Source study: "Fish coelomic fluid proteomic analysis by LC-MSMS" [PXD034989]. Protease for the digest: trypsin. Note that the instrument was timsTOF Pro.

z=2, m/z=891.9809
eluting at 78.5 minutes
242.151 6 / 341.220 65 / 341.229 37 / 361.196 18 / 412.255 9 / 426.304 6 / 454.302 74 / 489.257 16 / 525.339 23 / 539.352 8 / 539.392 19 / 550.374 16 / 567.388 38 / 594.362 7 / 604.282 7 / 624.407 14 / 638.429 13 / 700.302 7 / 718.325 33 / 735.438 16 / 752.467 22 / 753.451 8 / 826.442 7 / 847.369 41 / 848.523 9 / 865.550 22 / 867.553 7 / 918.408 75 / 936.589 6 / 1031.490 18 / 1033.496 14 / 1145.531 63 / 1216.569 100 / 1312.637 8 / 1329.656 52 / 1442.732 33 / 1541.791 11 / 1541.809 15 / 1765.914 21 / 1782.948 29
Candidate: LQVIIANLAENDQWR - 0.99
PTMs: none
Calculated mass: 1781.9424 Da
Error: +2.7 ppm
Matched intensity: 82%
Bond coverage: 12 of 14
Observed mass: 1781.947 Da
Matched peaks: 361.196 is y2 | 489.257 is y3 | 604.282 is y4 | 718.325 is y5 | 847.369 is y6 | 918.408 is y7 | 1031.490 is y8 | 1145.531 is y9 | 1216.569 is y10 | 1329.656 is y11 | 1442.732 is y12 | 1541.809 is y13 | 242.151 is b2 | 341.220 is b3 | 454.302 is b4 | 567.388 is b5 | 638.429 is b6 | 752.467 is b7 | 865.550 is b8 | 936.589 is b9 | 1312.637 is y11-NH3 | 735.438 is b7-NH3 | 848.523 is b8-NH3 | 426.304 is a4 | 539.392 is a5 | 1782.948 is precursor | 412.255 is internal IIAN